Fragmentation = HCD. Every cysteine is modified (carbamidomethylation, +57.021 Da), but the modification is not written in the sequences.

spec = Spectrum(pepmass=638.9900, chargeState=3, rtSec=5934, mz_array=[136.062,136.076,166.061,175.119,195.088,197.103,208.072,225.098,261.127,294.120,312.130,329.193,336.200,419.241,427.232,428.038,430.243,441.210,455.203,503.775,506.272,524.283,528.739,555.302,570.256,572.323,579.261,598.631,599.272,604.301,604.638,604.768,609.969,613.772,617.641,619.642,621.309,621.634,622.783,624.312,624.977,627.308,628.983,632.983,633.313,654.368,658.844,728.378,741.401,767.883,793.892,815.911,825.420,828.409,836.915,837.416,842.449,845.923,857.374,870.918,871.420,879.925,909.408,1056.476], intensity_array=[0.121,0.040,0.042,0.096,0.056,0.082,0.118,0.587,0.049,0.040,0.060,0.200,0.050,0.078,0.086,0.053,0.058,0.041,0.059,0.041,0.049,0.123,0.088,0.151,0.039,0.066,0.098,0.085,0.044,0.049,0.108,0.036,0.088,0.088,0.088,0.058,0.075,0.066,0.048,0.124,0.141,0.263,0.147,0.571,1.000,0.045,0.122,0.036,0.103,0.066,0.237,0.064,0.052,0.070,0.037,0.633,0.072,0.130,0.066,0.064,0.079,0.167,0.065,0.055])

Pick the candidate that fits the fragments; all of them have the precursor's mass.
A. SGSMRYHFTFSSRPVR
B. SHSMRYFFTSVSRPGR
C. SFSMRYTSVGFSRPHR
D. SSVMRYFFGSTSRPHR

B.

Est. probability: 0.99
What each peak is: {"imm Y": 136.076, "y1": 175.119, "a2": 197.103, "b2": 225.098, "b3-H2O": 294.120, "b3": 312.130, "y3": 329.193, "y6++": 336.200, "y8++": 430.243, "b7++": 455.203, "y9++": 503.775, "b8++": 528.739, "y5-NH3": 555.302, "b9-H2O++": 570.256, "y5": 572.323, "b9++": 579.261, "b5": 599.272, "b10-H2O++": 613.772, "b10++": 622.783, "p-H2O+++": 632.983, "p-NH3+++": 633.313, "y6-NH3": 654.368, "y11++": 658.844, "y12-NH3++": 728.378, "y7-NH3": 741.401, "b13++": 793.892, "y14-H2O++": 836.915, "y14-NH3++": 837.416, "y8-NH3": 842.449, "y14++": 845.923, "b15++": 870.918, "b15++ isotope": 871.420, "b7": 909.408, "b8": 1056.476}